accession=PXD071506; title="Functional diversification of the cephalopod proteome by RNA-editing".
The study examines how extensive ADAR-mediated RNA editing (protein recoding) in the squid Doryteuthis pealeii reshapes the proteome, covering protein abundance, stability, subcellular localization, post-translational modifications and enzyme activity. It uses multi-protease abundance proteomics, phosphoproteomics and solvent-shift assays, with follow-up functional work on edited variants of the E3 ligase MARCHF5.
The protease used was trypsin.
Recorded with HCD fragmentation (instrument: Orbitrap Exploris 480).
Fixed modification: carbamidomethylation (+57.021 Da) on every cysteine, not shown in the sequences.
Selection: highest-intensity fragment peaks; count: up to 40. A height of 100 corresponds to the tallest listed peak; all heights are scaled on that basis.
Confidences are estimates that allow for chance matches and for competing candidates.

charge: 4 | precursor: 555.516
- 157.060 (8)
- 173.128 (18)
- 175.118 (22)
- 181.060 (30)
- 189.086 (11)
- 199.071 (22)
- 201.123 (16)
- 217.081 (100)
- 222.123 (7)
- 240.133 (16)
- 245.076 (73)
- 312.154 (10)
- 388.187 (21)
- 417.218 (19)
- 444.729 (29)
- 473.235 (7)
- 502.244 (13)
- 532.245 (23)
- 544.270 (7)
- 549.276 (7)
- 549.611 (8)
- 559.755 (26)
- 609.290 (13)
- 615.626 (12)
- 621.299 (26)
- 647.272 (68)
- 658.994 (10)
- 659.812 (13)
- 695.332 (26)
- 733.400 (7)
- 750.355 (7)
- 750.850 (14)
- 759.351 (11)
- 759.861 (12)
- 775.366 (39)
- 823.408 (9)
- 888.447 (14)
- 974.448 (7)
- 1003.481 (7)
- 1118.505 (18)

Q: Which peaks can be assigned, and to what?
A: 175.118 y1 +R; 417.218 y3 +NQ; 532.245 y4 +D; 647.272 y5 +D; 775.366 y6 +K; 388.187 y6²⁺; 888.447 y7 +L; 444.729 y7²⁺; 1003.481 y8 +N(+0.98); 502.244 y8²⁺; 1118.505 y9 +D; 559.755 y9²⁺; 609.290 y10²⁺ +V; 659.812 y11²⁺ +T; 695.332 y12²⁺ +A; 823.408 y14²⁺ +KQ; 549.276 y14³⁺; 621.299 y16³⁺ +SE; 658.994 y17³⁺ +I; 245.076 b2 +DE; 750.355 y13-H2O²⁺; 750.850 y13-NH3²⁺; 217.081 a2; 173.128 internal IS-CO; 201.123 internal IS; 473.235 internal SEKQ; 549.611 y14³⁺ iso1

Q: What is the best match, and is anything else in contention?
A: DEISEKQATVDN(+0.98)LKDDNQR (0.99)

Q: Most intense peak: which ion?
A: m/z 217.081, ion a2, the first 2 residues (DE), charge 1+, minus CO.

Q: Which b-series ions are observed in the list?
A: b2.